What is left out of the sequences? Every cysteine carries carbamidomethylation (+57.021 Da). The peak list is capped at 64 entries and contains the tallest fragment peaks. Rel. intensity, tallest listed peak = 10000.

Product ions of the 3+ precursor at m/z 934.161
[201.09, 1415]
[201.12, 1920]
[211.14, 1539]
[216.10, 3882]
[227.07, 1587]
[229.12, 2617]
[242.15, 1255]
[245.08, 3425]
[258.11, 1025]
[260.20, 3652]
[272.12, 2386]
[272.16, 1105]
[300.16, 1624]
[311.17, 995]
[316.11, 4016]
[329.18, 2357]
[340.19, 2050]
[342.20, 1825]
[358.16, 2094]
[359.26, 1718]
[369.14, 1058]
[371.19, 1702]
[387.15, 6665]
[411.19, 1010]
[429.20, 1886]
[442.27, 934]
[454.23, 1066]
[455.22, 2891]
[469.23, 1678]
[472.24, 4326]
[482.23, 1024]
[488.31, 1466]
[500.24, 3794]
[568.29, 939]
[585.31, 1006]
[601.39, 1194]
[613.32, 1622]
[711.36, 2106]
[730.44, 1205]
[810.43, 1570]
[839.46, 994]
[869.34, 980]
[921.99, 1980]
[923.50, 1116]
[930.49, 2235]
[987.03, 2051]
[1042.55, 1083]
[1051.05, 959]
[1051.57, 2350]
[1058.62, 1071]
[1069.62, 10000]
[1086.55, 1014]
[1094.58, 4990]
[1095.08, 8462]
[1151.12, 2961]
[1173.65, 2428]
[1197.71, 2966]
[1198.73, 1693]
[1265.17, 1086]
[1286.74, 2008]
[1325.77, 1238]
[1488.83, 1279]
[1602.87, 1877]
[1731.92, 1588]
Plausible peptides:
- AAEDLLSQIQENYQKPLEELEVLK (99%)
Explained intensity: 82%
Bond coverage: 17 of 23
Protein match: Laminin subunit alpha-1 (LAMA1, P25391)
Species: Homo sapiens
Assignments: y9 (1069.62), y18 2+ iso1 (1095.08), b4 (387.15), y18 2+ (1094.58), a5 (472.24), internal-AED (316.11), internal-SQ (216.10), b5 (500.24), y2 (260.20), internal-ED (245.08), y10 (1197.71), y19 2+ (1151.12), internal-DL (229.12), b3 (272.12), internal-LSQ (329.18), y15 2+ (930.49), internal-PLEELE (711.36), internal-EDL (358.16), y16 2+ (987.03), internal-PLE (340.19), y15-NH3 2+ (921.99), internal-LS (201.12), internal-AEDL (429.20), y13 (1602.87), internal-DLL (342.20), y3 (359.26), internal-IQE (371.19), internal-PLEE (469.23), b6 (613.32), y14 (1731.92), internal-ED-H2O (227.07), internal-PL (211.14), y4 (488.31), internal-AE (201.09), y12 (1488.83), internal-QI (242.15), y11 (1325.77), y6 (730.44), y5 (601.39), y21 2+ (1265.17), y17-NH3 2+ (1042.55), b4-H2O (369.14), internal-QE (258.11), b5-H2O (482.23), internal-LSQ-H2O (311.17), internal-LLSQ (442.27)

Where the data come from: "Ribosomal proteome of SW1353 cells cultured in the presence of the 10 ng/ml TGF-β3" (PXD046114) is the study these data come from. organism=Homo sapiens. Cycloheximide-stalled cytoplasmic extracts; ribosomes pelleted through sucrose cushion; RapiGest, DTT/iodoacetamide, trypsin/Lys-C digestion; 500 ng on nano-LC (30 min gradient) with Q Exactive HF, data-dependent label-free quantification. Recorded for this sample: strain: SW1353; material: isolated ribosomes (cytoplasmic fraction); treatment: control (medium refresh); time: 3 days; medium: DMEM high glucose with 10% fetal calf serum; extract: sucrose cushion ribosome pellet. Digestion enzyme: trypsin. MS used: Q Exactive HF.